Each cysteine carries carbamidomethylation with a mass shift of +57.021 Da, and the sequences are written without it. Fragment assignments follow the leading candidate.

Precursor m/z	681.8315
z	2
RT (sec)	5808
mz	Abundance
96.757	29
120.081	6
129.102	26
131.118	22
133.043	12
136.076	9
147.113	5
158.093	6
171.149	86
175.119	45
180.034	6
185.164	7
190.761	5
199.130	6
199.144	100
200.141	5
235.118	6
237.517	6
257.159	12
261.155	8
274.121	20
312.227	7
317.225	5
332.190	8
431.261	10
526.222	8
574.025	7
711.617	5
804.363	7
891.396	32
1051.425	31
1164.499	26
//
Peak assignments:
y1 +K 147.11
y2 +N 261.16
y3 +A 332.19
y4 +V 431.26
y7 +EED 804.36
y8 +S 891.40
y9 +C 1051.43
y9^2 526.22
y10 +L 1164.50
b2 +VV 199.14
b3 +L 312.23
y1-H2O 129.10
a2 171.15
int(LC) 274.12
immonium C(cam) 133.04
Top hit: VVLCSEEDVANK
Estimated probability: 99%
Chemical formula: C56H95N15O22S | Theoretical neutral mass: 1361.6497 Da | Mass error: -0.9 ppm | Explained intensity: 67% | Bonds covered: 8 of 11 | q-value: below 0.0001 | Protein: ubiquitinyl hydrolase 1 (TRIADDRAFT_59589, B3S5E7) | Protein positions: 690-701 | Measured neutral mass: 1361.648 Da

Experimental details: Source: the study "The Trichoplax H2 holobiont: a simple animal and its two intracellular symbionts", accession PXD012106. In terms of species, the sample is from Trichoplax sp. H2. Experimental condition: material: whole animals. The proteins underwent trypsin digestion. How were the spectra acquired? On Q Exactive, using HCD.